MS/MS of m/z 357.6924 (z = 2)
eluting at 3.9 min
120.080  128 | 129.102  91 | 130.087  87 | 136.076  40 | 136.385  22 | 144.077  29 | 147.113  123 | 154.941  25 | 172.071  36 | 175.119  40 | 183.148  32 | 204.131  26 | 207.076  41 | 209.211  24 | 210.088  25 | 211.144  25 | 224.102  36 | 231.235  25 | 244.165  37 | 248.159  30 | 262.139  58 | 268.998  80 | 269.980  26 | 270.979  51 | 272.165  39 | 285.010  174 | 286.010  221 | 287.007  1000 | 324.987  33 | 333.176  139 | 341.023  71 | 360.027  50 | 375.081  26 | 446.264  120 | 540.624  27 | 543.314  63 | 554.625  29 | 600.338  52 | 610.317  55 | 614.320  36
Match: NGPIADK - 99%
Modified residues: none
Formula: C30H51N9O11
Intensity explained: 26%
Protein: Chymotrypsin-C (CTRC, Q99895)
Residues: 166-172
Species: Homo sapiens
Termini: one end was not made by the enzyme
Residues the ladder does not order: none
Annotated peaks:
m/z 333.18: y_3
m/z 147.11: y_1
m/z 446.26: y_4
m/z 129.10: y_1-H2O
m/z 130.09: y_1-NH3
m/z 543.31: y_5
m/z 262.14: y_2
m/z 600.34: y_6
m/z 272.17: y_5++
m/z 172.07: b_2
m/z 144.08: a_2

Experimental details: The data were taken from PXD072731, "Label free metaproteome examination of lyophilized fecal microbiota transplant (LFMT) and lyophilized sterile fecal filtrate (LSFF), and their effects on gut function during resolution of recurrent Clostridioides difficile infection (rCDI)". In terms of species, the sample is from Homo sapiens. Proteins were proteolysed with trypsin. Instrument = Orbitrap Exploris 480; fragmentation = HCD.